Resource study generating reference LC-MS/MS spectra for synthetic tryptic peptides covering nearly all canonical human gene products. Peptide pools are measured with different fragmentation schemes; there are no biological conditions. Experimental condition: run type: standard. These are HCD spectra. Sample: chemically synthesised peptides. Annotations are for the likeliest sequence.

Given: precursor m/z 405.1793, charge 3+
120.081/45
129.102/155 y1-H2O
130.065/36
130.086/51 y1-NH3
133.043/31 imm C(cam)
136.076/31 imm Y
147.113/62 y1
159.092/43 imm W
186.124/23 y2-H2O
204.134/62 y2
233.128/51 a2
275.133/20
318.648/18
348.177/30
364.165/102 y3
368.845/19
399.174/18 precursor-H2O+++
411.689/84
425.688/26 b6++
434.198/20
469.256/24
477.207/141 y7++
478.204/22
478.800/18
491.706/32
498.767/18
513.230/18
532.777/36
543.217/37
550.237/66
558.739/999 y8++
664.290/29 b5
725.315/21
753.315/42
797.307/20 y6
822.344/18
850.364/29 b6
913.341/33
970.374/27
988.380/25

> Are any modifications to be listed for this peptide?
Yes. Reportable: carbamidomethylation on C4 and carbamidomethylation on C7.

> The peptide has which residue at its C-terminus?
Lysine (K).

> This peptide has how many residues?
9 residues in total.

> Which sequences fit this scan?
1) PYRC[+57.0215]SWC[+57.0215]GK, probability 0.99

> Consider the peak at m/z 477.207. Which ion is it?
m/z: 477.207 | Ion: y7++ | Description: the last 7 residues (RCSWCGK), charge 2+

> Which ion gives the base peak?
Ion y8++ is the peak at m/z 558.739: the last 8 residues (YRCSWCGK), charge 2+.